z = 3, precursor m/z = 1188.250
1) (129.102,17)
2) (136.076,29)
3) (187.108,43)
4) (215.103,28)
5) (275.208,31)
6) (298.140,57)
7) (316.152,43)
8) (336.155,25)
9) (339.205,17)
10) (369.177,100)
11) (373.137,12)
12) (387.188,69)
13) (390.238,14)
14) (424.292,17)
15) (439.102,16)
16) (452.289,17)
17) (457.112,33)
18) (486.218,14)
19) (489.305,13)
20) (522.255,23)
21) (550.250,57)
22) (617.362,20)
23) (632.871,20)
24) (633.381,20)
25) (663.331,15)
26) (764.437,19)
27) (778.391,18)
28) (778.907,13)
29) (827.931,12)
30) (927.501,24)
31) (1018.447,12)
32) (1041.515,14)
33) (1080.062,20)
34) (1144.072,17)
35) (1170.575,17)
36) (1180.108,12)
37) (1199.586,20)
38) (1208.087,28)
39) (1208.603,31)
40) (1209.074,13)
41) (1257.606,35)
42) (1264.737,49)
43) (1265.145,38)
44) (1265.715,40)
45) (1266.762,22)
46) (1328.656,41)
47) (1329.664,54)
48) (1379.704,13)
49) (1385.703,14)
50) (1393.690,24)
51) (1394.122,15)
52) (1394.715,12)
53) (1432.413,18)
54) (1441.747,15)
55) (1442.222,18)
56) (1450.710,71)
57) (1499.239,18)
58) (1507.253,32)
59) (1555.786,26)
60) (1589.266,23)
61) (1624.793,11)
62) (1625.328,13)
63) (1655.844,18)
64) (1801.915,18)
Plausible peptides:
1. DVTAYLNEELQENEIFVNLASNEYFGAVDKK [very high]
Monoisotopic mass: 3561.7151 Da
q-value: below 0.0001
Observed mass: 3561.728 Da
Order taken from the database: D1-V2, E8-L10, E12-I15, N22-E23, G26-A27
Ion assignments: 369.177 b4-18, 1450.710 y25(2+), 387.188 b4, 550.250 b5, 298.140 b3-18, 1329.664 y12+i, 316.152 b3, 187.108 a2, 1328.656 y12, 1257.606 y11, 1507.253 y26(2+), 275.208 y2, 136.076 imm. Y, 215.103 b2, 1208.087 y21(2+), 1555.786 y14, 336.155 internal-TAY, 927.501 y8, 1393.690 y24(2+), 522.255 a5, 1199.586 y21-17(2+), 617.362 y6, 764.437 y7, 1801.915 y16, 778.391 y14(2+), 1170.575 y10, 129.102 y1-18, 1144.072 y20(2+), 663.331 b6, 1441.747 y13, 390.238 y3, 486.218 internal-LNEE, 489.305 y4, 1018.447 b9-17, 827.931 y15(2+), 373.137 internal-NEE

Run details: Organisms in this study: Cellulophaga lytica and Pseudosulfitobacter pseudonitzschiae. The digest was prepared with trypsin. Mass spectrometer: Orbitrap Exploris 480. Fragmentation method: HCD.